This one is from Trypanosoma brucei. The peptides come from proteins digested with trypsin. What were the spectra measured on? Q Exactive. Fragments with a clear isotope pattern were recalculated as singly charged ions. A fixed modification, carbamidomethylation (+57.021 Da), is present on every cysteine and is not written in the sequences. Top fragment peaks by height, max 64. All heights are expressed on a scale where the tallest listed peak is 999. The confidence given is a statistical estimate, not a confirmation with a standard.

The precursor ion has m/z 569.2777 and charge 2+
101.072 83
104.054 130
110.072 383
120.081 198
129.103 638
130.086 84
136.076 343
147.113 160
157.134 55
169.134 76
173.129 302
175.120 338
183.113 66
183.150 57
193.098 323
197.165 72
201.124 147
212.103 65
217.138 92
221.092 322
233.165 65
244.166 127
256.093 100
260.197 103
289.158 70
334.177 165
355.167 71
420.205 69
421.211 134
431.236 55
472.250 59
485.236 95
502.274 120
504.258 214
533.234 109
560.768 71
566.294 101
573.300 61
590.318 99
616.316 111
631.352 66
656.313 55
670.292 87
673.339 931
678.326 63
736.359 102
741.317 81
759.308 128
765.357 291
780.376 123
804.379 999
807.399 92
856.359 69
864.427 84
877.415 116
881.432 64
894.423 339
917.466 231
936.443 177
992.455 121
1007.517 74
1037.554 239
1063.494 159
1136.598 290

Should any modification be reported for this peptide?
No, nothing to report.

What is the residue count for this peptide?
Length: 10 residues.

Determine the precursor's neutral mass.
Computed: 1136.541 Da. Method: (m/z − 1.00728) × 2.

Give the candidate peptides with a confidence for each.
- GYIMGNAQQR (99%)

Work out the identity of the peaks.
101.072 → imm. Q
104.054 → imm. M
136.076 → imm. Y
175.120 → y1
193.098 → a2
221.092 → b2
334.177 → b3
431.236 → y3
502.274 → y4
560.768 → precursor-NH3²⁺
616.316 → y5
656.313 → y6-NH3
673.339 → y6
804.379 → y7
917.466 → y8
1063.494 → y9-NH3

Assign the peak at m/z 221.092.
You are looking at b2 at m/z 221.092, which corresponds to the first 2 residues (GY), charge 1+.

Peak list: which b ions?
b2 and b3.

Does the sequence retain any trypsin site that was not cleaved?
No missed cleavages.